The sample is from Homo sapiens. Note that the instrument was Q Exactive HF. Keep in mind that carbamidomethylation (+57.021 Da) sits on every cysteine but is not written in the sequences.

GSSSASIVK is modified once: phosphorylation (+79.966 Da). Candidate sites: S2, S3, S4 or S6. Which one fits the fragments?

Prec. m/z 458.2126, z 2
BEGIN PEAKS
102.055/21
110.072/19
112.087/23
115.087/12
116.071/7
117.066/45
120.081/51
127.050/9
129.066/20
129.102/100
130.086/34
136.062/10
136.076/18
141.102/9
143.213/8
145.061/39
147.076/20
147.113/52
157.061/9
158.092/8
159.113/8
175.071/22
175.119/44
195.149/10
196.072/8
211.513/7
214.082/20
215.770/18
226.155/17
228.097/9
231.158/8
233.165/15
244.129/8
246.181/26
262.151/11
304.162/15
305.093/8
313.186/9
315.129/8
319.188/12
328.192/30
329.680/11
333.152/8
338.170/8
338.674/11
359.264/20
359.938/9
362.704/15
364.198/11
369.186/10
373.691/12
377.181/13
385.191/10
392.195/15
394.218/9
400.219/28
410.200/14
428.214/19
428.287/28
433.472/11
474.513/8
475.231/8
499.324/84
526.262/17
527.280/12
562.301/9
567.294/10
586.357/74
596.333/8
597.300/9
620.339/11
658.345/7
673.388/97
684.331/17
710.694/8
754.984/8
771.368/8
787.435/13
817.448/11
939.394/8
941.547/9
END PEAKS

Answer: S6 (GSSSAS[Phospho]IVK). y4 at 526.262 and y5 at 597.300 can be matched with the modification on S6, but not with it on S4. A fit to y4 at 526.262, y5 at 597.300 and y6 at 684.331 is obtained with S6 and not with S3. Judged by b2 at 145.061, y4 at 526.262 and y6 at 684.331, the fit is to S6 and not to S2.

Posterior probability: 99%
Assigned peaks: a2 117.066; b2-H2O 127.050; y1-H2O 129.102; y1-NH3 130.086; b2 145.061; y1 147.113; b3-H2O 214.082; y2 246.181; y3 359.264; y7-H2O++ 377.181; y4-H3PO4 428.287; y5-H3PO4 499.324; y4 526.262; y6-H3PO4 586.357; y5 597.300; y7-H3PO4 673.388; y6 684.331; y7 771.368